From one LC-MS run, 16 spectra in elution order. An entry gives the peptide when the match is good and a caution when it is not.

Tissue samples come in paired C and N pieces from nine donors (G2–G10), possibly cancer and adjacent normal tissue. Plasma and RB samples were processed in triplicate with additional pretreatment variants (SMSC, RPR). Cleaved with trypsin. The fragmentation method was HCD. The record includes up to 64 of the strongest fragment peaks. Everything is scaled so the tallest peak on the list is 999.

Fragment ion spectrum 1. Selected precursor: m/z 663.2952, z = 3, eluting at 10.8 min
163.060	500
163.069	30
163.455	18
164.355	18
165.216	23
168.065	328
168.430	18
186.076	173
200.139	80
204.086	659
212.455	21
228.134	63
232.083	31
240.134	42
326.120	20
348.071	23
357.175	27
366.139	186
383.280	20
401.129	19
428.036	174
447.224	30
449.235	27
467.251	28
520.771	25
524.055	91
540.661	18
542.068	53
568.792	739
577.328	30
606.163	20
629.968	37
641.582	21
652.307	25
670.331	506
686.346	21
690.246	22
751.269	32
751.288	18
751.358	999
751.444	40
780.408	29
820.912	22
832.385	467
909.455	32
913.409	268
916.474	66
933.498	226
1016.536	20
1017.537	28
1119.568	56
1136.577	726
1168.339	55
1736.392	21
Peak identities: Y3(2+) (751.358) | Y1(2+) (568.792) | Y1 (1136.577) | ox HexNAc (204.086) | Y2(2+) (670.331) | Y4(2+) (832.385) | ox HexNAc-2H2O (168.065) | Y5(2+) (913.409) | Y0 (933.498) | ox HexHexNAc (366.139) | ox HexNAc-H2O (186.076) | a2 (200.139) | b2 (228.134) | Y2(3+) (447.224) | y5 (577.328) | Y0(2+) (467.251) | y4 (449.235) | b3 (357.175) | b6 (686.346)
ID: NLEKN[Glycan:HexNAc2Hex4]STK
ID confidence: high, 90%
Alternatives: none close

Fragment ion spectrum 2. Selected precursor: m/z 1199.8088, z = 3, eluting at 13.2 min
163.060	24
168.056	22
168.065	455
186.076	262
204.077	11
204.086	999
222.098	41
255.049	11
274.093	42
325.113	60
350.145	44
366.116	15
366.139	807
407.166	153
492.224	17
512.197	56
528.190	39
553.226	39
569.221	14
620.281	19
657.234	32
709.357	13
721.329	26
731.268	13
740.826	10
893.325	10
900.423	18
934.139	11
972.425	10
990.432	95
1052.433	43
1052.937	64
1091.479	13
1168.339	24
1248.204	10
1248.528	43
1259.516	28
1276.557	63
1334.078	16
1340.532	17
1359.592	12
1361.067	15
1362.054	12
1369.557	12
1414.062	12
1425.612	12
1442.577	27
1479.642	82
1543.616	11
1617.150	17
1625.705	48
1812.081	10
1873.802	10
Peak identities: ox HexNAc (204.086) | ox HexHexNAc (366.139) | ox HexNAc-2H2O (168.065) | ox HexNAc-H2O (186.076) | y10 (990.432) | Y1 (1479.642) | Y0 (1276.557) | ox HexHexNAcFuc (512.197) | Y1+Fuc (1625.705) | ox Hex2HexNAc (528.190) | y7 (721.329) | y6 (620.281) | y4 (492.224) | y11 (1091.479) | y10-H2O (972.425)
ID: NATPGDTGAGC[Carbamidomethyl]QK carrying about 2321 Da of N-glycan of unsettled composition
ID confidence: high, 90%
Alternatives: none close

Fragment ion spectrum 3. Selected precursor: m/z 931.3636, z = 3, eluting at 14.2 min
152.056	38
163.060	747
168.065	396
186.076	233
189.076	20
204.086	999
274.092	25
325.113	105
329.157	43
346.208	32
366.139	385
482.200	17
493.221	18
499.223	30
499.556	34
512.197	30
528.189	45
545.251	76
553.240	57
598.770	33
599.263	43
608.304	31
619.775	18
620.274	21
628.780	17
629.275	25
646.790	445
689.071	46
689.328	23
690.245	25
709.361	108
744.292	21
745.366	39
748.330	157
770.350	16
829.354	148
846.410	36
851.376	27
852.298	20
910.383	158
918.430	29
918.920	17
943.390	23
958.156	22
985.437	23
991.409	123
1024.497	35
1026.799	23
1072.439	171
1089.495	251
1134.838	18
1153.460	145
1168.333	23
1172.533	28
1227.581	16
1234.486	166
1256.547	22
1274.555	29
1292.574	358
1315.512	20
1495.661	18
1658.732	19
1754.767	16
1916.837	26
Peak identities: ox HexNAc (204.086) | Y1(2+) (646.790) | ox HexNAc-2H2O (168.065) | ox HexHexNAc (366.139) | Y1 (1292.574) | Y0 (1089.495) | ox HexNAc-H2O (186.076) | Y4(2+) (910.383) | Y2(2+) (748.330) | Y3(2+) (829.354) | Y5(2+) (991.409) | Y0(2+) (545.251) | Y3(3+) (553.240) | ox Hex2HexNAc (528.189) | y7 (745.366) | y8 (846.410) | Y2(3+)+i (499.556) | y4 (346.208) | y6 (608.304) | Y2(3+) (499.223) | b9 (943.390) | b6 (744.292) | Y2 (1495.661) | b4 (482.200)
ID: NETHFDAGAK, glycosylated (about 1703 Da of glycan, composition uncertain)
ID confidence: high, 90%
Alternatives: none close

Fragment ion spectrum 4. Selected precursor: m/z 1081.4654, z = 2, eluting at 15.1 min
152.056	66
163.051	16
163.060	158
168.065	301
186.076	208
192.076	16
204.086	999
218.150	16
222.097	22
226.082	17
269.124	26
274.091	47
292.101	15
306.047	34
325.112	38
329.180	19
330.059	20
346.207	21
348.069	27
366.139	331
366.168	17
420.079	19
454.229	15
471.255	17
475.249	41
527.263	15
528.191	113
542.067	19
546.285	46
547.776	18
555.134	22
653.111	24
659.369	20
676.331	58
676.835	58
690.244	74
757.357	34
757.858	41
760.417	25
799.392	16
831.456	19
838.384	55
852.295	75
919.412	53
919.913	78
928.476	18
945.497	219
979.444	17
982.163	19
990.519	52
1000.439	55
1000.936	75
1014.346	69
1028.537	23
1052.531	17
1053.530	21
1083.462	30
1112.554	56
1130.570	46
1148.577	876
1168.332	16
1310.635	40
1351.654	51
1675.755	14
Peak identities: ox HexNAc (204.086) | Y1 (1148.577) | ox HexHexNAc (366.139) | ox HexNAc-2H2O (168.065) | Y0 (945.497) | ox HexNAc-H2O (186.076) | ox Hex2HexNAc (528.191) | Y5(2+)+i (919.913) | Y2(2+)+i (676.835) | Y2(2+) (676.331) | Y4(2+) (838.384) | Y5(2+) (919.412) | Y2 (1351.654) | y5 (546.285) | y4 (475.249) | Y3(2+)+i (757.858) | Y3(2+) (757.357) | b3-H2O (269.124) | y7 (760.417) | y3 (346.207) | y6 (659.369) | y3-NH3 (329.180) | y8 (831.456) | b5 (471.255) | y2 (218.150) | b8 (799.392) | b5-NH3 (454.229) | Y4 (1675.755)
ID: NATLAEQAK carrying about 1216 Da of N-glycan of unsettled composition
ID confidence: high, 90%
Alternatives: none close

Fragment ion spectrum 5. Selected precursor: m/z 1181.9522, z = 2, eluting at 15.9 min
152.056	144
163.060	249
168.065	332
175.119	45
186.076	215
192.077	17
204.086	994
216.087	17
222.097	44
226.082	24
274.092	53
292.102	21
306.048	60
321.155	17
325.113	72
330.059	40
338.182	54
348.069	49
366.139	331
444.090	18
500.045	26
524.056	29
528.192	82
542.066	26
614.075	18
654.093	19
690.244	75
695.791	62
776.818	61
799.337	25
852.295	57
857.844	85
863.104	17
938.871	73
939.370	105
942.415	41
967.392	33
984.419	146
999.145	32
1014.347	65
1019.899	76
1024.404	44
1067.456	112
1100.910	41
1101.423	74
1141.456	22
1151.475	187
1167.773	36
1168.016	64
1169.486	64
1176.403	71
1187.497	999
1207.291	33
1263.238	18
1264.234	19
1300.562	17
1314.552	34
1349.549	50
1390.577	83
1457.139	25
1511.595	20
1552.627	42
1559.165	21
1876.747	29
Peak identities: Y1 (1187.497) | ox HexNAc (204.086) | ox HexNAc-2H2O (168.065) | ox HexHexNAc (366.139) | ox HexNAc-H2O (186.076) | Y0 (984.419) | Y5(2+)+i (939.370) | Y4(2+) (857.844) | Y2 (1390.577) | ox Hex2HexNAc (528.192) | Y5(2+) (938.871) | Y2(2+) (695.791) | Y3(2+) (776.818) | y2 (338.182) | y1 (175.119) | Y3 (1552.627) | Y5 (1876.747) | y6 (799.337) | y2-NH3 (321.155)
ID: NASNMEYR plus an N-glycan near 1378 Da; its composition is open
ID confidence: high, 90%
Alternatives: none close

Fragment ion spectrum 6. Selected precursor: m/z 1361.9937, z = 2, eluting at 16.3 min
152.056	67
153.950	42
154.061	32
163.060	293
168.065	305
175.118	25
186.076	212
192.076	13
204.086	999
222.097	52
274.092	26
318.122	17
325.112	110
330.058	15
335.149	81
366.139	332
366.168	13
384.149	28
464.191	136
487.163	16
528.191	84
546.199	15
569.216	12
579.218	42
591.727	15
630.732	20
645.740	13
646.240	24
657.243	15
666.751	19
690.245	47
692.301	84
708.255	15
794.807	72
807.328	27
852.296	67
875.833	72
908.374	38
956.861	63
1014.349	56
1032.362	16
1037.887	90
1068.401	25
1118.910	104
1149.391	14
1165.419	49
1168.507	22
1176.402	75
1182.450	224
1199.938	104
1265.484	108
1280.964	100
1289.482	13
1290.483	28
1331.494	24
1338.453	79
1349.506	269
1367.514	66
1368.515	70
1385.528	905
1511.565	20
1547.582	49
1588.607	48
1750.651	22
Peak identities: ox HexNAc (204.086) | Y1 (1385.528) | ox HexHexNAc (366.139) | ox HexNAc-2H2O (168.065) | Y0 (1182.450) | ox HexNAc-H2O (186.076) | y3 (464.191) | Y5(2+) (1037.887) | y5 (692.301) | ox Hex2HexNAc (528.191) | y2 (335.149) | Y3(2+) (875.833) | Y2(2+) (794.807) | Y4(2+) (956.861) | Y2 (1588.607) | y4 (579.218) | y7 (908.374) | y6 (807.328) | y1 (175.118) | y8 (1068.401) | Y3 (1750.651) | y2-NH3 (318.122) | Y0(2+) (591.727)
ID: NC[Carbamidomethyl]TDIDEC[Carbamidomethyl]R with an N-glycan of about 1541 Da, composition not settled
ID confidence: high, 90%
Alternatives: none close

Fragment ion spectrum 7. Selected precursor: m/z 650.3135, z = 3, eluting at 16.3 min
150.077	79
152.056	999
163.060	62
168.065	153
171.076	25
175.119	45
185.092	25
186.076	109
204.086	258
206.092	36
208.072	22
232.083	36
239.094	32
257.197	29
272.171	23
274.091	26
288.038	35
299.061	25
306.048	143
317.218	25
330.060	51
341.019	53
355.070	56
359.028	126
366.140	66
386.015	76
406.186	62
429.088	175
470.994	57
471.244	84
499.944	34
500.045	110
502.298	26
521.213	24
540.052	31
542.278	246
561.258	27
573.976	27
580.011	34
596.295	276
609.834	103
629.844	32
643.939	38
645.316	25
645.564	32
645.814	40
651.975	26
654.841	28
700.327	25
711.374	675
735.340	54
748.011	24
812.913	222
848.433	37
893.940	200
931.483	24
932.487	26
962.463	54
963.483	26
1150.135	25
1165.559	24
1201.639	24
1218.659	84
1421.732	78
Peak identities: Y1(2+) (711.374) | Y3(3+) (596.295) | ox HexNAc (204.086) | Y2(3+) (542.278) | Y2(2+) (812.913) | Y3(2+) (893.940) | ox HexNAc-2H2O (168.065) | ox HexNAc-H2O (186.076) | Y0(2+) (609.834) | Y0 (1218.659) | Y1 (1421.732) | ox HexHexNAc (366.140) | y3 (406.186) | y6 (735.340) | y8 (962.463) | y1 (175.119) | y7 (848.433) | b2 (257.197) | y4 (521.213)
ID: KKNITLDC[Carbamidomethyl]AR, glycosylated (about 730 Da of glycan, composition uncertain)
ID confidence: high, 90%
Alternatives: none close

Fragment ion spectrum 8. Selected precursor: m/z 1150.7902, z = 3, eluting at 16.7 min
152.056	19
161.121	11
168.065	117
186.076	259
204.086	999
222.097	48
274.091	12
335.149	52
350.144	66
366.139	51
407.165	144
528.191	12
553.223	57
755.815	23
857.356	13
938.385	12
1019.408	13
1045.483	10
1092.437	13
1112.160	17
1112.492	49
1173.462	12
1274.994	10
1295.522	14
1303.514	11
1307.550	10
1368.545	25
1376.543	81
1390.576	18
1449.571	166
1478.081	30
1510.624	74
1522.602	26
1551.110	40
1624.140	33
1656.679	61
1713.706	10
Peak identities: none made
ID: no peptide assigned

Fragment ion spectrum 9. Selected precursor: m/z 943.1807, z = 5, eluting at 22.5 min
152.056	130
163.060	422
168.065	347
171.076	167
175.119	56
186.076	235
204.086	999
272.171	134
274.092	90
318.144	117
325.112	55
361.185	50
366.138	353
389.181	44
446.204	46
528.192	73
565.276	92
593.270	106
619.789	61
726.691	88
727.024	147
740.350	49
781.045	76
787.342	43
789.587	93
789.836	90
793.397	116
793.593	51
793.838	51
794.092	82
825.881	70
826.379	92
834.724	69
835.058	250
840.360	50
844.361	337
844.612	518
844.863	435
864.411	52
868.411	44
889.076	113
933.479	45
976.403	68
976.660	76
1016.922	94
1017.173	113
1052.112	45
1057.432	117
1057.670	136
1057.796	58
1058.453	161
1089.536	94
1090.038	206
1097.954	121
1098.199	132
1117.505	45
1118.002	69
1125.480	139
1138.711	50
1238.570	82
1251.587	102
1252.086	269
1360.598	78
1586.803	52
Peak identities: ox HexNAc (204.086) | Y1(4+)+i (844.612) | Y1(4+)+2i (844.863) | ox HexHexNAc (366.138) | ox HexNAc-2H2O (168.065) | Y1(4+) (844.361) | ox HexNAc-H2O (186.076) | Y1(3+) (1125.480) | y2 (272.171) | Y0(4+)+2i (794.092) | y10 (1238.570) | ox Hex2HexNAc (528.192) | y10(2+) (619.789) | Y0(3+) (1057.796) | y1 (175.119) | b7 (864.411) | Y0(4+)+i (793.838) | Y0(4+) (793.593) | y6 (740.350) | y7 (868.411)
ID: YVHNHNVYTNNEN[Glycan:HexNAc2Hex7]C[Carbamidomethyl]SSPSWQAMHEPR
ID confidence: high, 90%
Alternatives: none close

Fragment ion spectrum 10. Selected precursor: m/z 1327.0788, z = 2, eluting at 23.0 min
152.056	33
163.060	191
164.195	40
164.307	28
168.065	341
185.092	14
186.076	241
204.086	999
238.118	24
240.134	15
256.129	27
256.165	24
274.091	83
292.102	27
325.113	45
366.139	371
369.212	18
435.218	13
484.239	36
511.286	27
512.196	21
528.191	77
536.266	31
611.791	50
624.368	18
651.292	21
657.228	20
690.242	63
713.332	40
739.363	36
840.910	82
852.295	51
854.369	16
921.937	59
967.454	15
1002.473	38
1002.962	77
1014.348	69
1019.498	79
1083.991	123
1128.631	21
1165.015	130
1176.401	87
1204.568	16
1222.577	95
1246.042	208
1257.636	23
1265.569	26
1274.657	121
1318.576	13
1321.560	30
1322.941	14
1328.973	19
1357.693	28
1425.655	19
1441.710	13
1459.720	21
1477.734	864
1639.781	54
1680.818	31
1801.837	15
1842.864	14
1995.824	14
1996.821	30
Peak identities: ox HexNAc (204.086) | Y1 (1477.734) | ox HexHexNAc (366.139) | ox HexNAc-2H2O (168.065) | ox HexNAc-H2O (186.076) | Y5(2+) (1083.991) | Y0 (1274.657) | Y2(2+) (840.910) | y10 (1019.498) | ox Hex2HexNAc (528.191) | Y4(2+) (1002.962) | Y3(2+) (921.937) | y10-NH3 (1002.473) | int PSALD (484.239) | Y1(2+) (739.363) | y5 (536.266) | Y2 (1680.818) | int PSA (256.129) | b6 (511.286) | b3 (256.165) | int PSA-H2O (238.118) | y6 (651.292) | int AIPS (369.212) | b7 (624.368) | Y3 (1842.864) | int PS (185.092) | y4 (435.218)
ID: AAIPSALDTNSSK plus an N-glycan near 1378 Da; its composition is open
ID confidence: high, 90%
Alternatives: none close

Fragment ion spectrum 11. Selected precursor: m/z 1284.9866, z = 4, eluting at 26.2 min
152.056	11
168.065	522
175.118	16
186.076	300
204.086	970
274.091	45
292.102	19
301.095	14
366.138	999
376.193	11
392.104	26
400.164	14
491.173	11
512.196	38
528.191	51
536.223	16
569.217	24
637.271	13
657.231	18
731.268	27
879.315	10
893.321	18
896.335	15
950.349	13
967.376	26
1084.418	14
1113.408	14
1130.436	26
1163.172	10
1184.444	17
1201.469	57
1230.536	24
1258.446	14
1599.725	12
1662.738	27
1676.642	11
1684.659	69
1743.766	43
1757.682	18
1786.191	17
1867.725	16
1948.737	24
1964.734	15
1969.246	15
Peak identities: ox HexHexNAc (366.138) | ox HexNAc (204.086) | ox HexNAc-2H2O (168.065) | ox HexNAc-H2O (186.076) | Y1(2+) (1684.659) | b11 (1201.469) | ox Hex2HexNAc (528.191) | ox HexHexNAcFuc (512.196) | b9 (967.376) | b10 (1130.436) | b3 (392.104) | Y1+Fuc(2+) (1757.682) | b11-NH3 (1184.444) | Y2(2+) (1786.191) | y1 (175.118) | y5 (536.223) | b8 (896.335) | y18 (1964.734) | b10-NH3 (1113.408) | b9-NH3 (950.349) | y6 (637.271) | b4 (491.173) | y4 (376.193) | b8-NH3 (879.315)
ID: C[Carbamidomethyl]AC[Carbamidomethyl]VYNGAAYAPGATYSTDC[Carbamidomethyl]TNC[Carbamidomethyl]TC[Carbamidomethyl]SGGR, glycosylated (about 1972 Da of glycan, composition uncertain)
ID confidence: high, 90%
Alternatives: none close

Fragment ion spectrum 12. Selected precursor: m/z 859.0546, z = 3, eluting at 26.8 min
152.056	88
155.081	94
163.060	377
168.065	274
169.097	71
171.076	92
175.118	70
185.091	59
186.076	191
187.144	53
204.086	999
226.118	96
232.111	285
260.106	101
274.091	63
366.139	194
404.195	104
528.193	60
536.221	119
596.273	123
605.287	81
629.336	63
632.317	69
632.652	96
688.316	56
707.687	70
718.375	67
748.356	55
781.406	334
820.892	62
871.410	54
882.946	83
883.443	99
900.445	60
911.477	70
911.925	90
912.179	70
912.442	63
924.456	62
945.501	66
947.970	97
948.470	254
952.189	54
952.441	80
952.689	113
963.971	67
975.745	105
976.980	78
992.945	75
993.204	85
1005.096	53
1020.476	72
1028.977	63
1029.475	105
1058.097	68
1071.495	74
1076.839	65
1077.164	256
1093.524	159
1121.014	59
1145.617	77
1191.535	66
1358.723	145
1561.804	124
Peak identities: ox HexNAc (204.086) | Y1(2+) (781.406) | ox HexNAc-2H2O (168.065) | ox HexHexNAc (366.139) | ox HexNAc-H2O (186.076) | Y0 (1358.723) | Y1 (1561.804) | Y2(2+)+i (883.443) | Y2(2+) (882.946) | y5 (605.287) | y10 (1145.617) | y6 (718.375) | Y3(2+) (963.971) | y8 (945.501) | ox Hex2HexNAc (528.193)
ID: NVTVNILNDQTK plus an N-glycan near 1216 Da; its composition is open
ID confidence: high, 90%
Alternatives: none close

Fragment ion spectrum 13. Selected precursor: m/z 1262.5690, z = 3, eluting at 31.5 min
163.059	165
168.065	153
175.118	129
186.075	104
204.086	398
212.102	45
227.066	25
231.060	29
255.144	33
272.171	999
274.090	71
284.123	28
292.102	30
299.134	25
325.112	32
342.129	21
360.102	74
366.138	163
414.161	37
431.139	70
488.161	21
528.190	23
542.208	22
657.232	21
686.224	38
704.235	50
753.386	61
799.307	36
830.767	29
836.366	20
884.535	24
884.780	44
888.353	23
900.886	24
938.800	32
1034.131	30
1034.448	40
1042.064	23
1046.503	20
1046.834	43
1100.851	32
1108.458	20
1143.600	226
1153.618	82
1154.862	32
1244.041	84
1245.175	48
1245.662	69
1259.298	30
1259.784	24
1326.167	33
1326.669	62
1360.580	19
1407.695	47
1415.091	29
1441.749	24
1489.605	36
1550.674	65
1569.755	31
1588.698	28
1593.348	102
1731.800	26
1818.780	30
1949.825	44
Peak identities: ox HexNAc (204.086) | Y1(2+) (1143.600) | ox HexHexNAc (366.138) | ox HexNAc-2H2O (168.065) | y1 (175.118) | ox HexNAc-H2O (186.075) | y11 (1153.618) | Y3(2+)+i (1326.669) | Y3(2+) (1326.167) | b13 (1441.749) | y8 (884.535) | ox Hex2HexNAc (528.190) | Y0(2+) (1042.064)
ID: TNITLVC[Carbamidomethyl]KPGDLESAPVLR plus an N-glycan near 1703 Da; its composition is open
ID confidence: high, 90%
Alternatives: none close

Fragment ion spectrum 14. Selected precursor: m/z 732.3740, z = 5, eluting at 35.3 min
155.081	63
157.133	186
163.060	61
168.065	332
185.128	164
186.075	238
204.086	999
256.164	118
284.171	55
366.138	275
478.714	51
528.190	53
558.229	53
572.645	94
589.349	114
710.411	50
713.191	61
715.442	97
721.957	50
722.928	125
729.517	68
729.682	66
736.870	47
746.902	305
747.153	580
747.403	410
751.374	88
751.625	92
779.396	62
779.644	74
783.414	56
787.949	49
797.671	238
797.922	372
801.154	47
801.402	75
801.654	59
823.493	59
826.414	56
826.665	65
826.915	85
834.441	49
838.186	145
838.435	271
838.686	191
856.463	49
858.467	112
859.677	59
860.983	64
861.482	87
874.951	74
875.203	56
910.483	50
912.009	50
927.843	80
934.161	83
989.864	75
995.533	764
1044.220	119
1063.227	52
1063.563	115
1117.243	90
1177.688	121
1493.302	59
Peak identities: ox HexNAc (204.086) | Y1(3+) (995.533) | Y1(4+)+i (747.153) | Y1(4+)+2i (747.403) | Y2(4+)+i (797.922) | ox HexNAc-2H2O (168.065) | Y1(4+) (746.902) | ox HexHexNAc (366.138) | Y3(4+)+i (838.435) | Y2(4+) (797.671) | ox HexNAc-H2O (186.075) | Y3(4+)+2i (838.686) | a2 (157.133) | b2 (185.128) | Y3(4+) (838.186) | y13(2+) (722.928) | y10 (1177.688) | Y1+Fuc(3+) (1044.220) | b3 (256.164) | Y2(3+)+i (1063.563) | y10(2+) (589.349) | Y3(3+) (1117.243) | y15(2+)+i (861.482) | Y0(3+) (927.843) | y15(2+) (860.983) | int GP (155.081) | y7 (823.493) | Y1+Fuc(4+) (783.414) | y2 (284.171) | ox Hex2HexNAc (528.190) | Y2(3+) (1063.227) | y6 (710.411)
ID: ALAYGEKN[Glycan:HexNAc2Hex2Fuc1]LTFEGPLPEKIELLAHK
ID confidence: high, 90%
Alternatives: none close

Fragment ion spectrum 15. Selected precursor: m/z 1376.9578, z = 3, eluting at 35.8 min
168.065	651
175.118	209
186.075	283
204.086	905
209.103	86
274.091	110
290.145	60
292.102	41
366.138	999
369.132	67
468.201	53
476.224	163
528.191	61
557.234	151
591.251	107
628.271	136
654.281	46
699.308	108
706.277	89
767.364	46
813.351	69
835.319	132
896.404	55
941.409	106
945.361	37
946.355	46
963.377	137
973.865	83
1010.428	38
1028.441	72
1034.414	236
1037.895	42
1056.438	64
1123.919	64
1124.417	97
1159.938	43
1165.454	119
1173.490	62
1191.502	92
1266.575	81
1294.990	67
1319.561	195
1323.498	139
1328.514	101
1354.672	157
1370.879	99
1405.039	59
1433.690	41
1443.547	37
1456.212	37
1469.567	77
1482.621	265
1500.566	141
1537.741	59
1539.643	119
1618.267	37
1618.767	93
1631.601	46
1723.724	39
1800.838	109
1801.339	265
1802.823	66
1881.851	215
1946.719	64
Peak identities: ox HexHexNAc (366.138) | ox HexNAc (204.086) | ox HexNAc-2H2O (168.065) | ox HexNAc-H2O (186.075) | Y1(2+) (1354.672) | Y4(2+)+i (1618.767) | b2 (209.103) | b10 (1266.575) | a8 (1028.441) | b3 (369.132) | b8 (1056.438) | ox Hex2HexNAc (528.191) | b7 (896.404) | b4 (468.201) | b5 (654.281) | b6 (767.364) | Y2(2+) (1456.212) | Y4(2+) (1618.267)
ID: AHC[Carbamidomethyl]VWLEC[Carbamidomethyl]PIPDAPVVTNVTVK plus an N-glycan near 1623 Da; its composition is open, taking the precursor as the M+1 isotope peak
ID confidence: high, 90%
Alternatives: none close

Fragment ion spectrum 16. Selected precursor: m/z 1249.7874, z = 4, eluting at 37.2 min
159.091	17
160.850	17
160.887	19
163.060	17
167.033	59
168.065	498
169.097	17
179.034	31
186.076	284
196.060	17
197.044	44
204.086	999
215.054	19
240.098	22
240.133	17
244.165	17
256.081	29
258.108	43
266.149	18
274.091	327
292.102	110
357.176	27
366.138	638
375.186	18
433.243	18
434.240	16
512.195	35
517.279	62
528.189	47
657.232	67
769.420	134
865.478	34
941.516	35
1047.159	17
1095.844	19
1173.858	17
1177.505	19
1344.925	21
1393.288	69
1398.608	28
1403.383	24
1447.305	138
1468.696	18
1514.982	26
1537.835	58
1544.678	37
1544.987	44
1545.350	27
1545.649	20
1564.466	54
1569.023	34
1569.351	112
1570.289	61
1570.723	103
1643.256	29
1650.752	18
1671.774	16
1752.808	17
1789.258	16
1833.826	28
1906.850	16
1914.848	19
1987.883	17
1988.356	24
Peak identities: none made
ID: no confident match